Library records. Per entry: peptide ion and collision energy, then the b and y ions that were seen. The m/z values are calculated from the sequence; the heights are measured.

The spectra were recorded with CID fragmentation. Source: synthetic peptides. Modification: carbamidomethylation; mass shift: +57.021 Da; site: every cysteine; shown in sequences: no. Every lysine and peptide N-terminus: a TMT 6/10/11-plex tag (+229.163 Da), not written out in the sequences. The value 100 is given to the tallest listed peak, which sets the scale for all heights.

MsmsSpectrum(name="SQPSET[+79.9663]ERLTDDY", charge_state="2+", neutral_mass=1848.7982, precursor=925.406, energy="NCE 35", Mz=[317.202, 391.688, 412.135, 445.261, 513.183, 542.314, 546.716, 611.237, 612.777, 626.267, 629.346, 654.753, 669.319, 703.280, 719.842, 758.388, 767.309, 777.356, 782.368, 834.869, 911.411, 939.402, 1068.445, 1092.425, 1221.467, 1224.546, 1308.499, 1337.630, 1405.552, 1438.678, 1533.610], h=[6, 2, 1, 31, 3, 7, 2, 6, 32, 7, 9, 3, 14, 7, 24, 33, 12, 100, 40, 89, 53, 30, 11, 6, 3, 11, 13, 1, 20, 1, 2], ann=["b1", "y6²⁺", "y3", "b2", "y4", "b3", "y8²⁺", "y9²⁺", "b8²⁺", "y5", "b4", "y10²⁺", "b9²⁺", "y11²⁺", "b10²⁺", "b5", "y12²⁺", "b11²⁺", "y6", "b12²⁺", "y7", "b6", "b7", "y8", "y9", "b8", "y10", "b9", "y11", "b10", "y12"])

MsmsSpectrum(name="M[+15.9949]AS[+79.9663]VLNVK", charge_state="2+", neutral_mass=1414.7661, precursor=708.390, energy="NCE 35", Mz=[376.276, 377.206, 401.273, 448.243, 475.344, 520.291, 589.387, 615.241, 702.471, 801.540, 827.394, 941.436, 968.538, 1039.575, 1040.505], h=[95, 36, 3, 18, 36, 3, 63, 10, 21, 100, 31, 47, 18, 21, 38], ann=["y1", "b1", "y5²⁺", "b2", "y2", "y7²⁺", "y3", "b3", "y4", "y5", "b5", "b6", "y6", "y7", "b7"])

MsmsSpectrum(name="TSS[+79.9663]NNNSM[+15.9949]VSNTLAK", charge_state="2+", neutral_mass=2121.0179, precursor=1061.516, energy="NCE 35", Mz=[331.218, 376.276, 418.250, 447.313, 554.815, 560.397, 585.248, 598.331, 655.353, 661.445, 699.291, 712.374, 769.396, 775.488, 813.334, 852.895, 862.520, 896.411, 927.377, 961.588, 1014.409, 1108.623, 1161.444, 1195.655, 1260.513, 1309.698, 1347.545, 1423.741, 1461.588, 1537.784, 1562.635, 1675.720, 1704.783, 1746.757, 1791.815], h=[7, 80, 13, 53, 1, 28, 6, 3, 3, 37, 9, 1, 5, 48, 26, 11, 94, 9, 44, 76, 100, 23, 7, 31, 36, 22, 7, 16, 8, 57, 2, 7, 3, 28, 9], ann=["b1", "y1", "b2", "y2", "y8²⁺", "y3", "b3", "y9²⁺", "y10²⁺", "y4", "b4", "y11²⁺", "y12²⁺", "y5", "b5", "y13²⁺", "y6", "y14²⁺", "b6", "y7", "b7", "y8", "b8", "y9", "b9", "y10", "b10", "y11", "b11", "y12", "b12", "b13", "y13", "b14", "y14"])

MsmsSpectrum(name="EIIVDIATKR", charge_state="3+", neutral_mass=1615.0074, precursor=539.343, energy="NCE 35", Mz=[175.119, 359.213, 409.276, 472.297, 572.866, 585.381, 629.408, 684.449, 721.455, 799.476], h=[1, 2, 100, 3, 2, 4, 4, 2, 5, 38], ann=["y1", "b1", "y5²⁺", "b2", "y8²⁺", "b3", "y9²⁺", "b4", "b9²⁺", "b5"])

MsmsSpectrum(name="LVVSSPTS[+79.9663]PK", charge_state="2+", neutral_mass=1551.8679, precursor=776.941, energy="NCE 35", Mz=[343.254, 376.276, 442.323, 473.328, 541.391, 605.818, 628.423, 640.327, 715.455, 741.375, 812.508, 838.427, 913.556, 925.459, 1012.491, 1080.554, 1111.560, 1177.607, 1210.628], h=[7, 10, 12, 100, 14, 1, 9, 1, 23, 4, 1, 8, 3, 2, 5, 1, 4, 2, 4], ann=["b1", "y1", "b2", "y2", "b3", "y9²⁺", "b4", "y3", "b5", "y4", "b6", "y5", "b7", "y6", "y7", "b8", "y8", "b9", "y9"])

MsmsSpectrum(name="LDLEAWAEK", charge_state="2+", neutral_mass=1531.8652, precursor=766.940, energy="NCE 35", Mz=[343.254, 376.276, 458.281, 505.318, 571.365, 576.355, 700.408, 762.435, 771.445, 833.472, 957.524, 962.514, 1028.561, 1075.599, 1157.604, 1190.625], h=[15, 45, 100, 29, 22, 48, 82, 9, 18, 55, 28, 27, 23, 76, 30, 30], ann=["b1", "y1", "b2", "y2", "b3", "y3", "b4", "y4", "b5", "y5", "b6", "y6", "b7", "y7", "b8", "y8"])

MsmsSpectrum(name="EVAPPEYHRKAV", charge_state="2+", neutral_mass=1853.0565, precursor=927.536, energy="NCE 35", Mz=[359.213, 458.281, 529.318, 546.381, 566.327, 576.798, 614.854, 626.371, 654.849, 663.380, 698.899, 702.482, 723.424, 748.433, 833.477, 839.541, 852.466, 868.996, 1002.605, 1015.530, 1131.647, 1152.589, 1228.700, 1308.690, 1325.753, 1396.790, 1495.858], h=[23, 42, 64, 6, 3, 4, 6, 8, 19, 51, 20, 4, 7, 26, 18, 30, 17, 43, 30, 2, 2, 3, 11, 9, 100, 15, 17], ann=["b1", "b2", "b3", "y3", "y7²⁺", "b8²⁺", "y8²⁺", "b4", "b9²⁺", "y9²⁺", "y10²⁺", "y4", "b5", "y11²⁺", "b10²⁺", "y5", "b6", "b11²⁺", "y6", "b7", "y7", "b8", "y8", "b9", "y9", "y10", "y11"])

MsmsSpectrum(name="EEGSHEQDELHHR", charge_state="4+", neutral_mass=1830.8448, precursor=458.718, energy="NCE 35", Mz=[175.119, 225.122, 281.664, 312.178, 346.185, 355.169, 359.213, 385.188, 400.855, 403.699, 429.866, 449.237, 467.728, 488.255, 491.887, 507.565, 513.738, 532.249, 545.277, 553.252, 562.321, 571.252, 600.779, 632.309, 635.773, 691.363, 692.315, 760.844, 769.368, 806.390, 898.410], h=[14, 18, 36, 36, 23, 3, 7, 19, 19, 20, 7, 100, 2, 14, 7, 10, 11, 10, 4, 23, 12, 46, 6, 10, 56, 2, 22, 6, 14, 1, 1], ann=["y1", "y3²⁺", "y4²⁺", "y2", "y5²⁺", "y8³⁺", "b1", "b5²⁺", "y9³⁺", "y6²⁺", "y10³⁺", "y3", "y7²⁺", "b2", "y12³⁺", "b11³⁺", "b7²⁺", "y8²⁺", "b3", "b12³⁺", "y4", "b8²⁺", "y9²⁺", "b4", "b9²⁺", "y5", "b10²⁺", "b11²⁺", "b5", "y6", "b6"])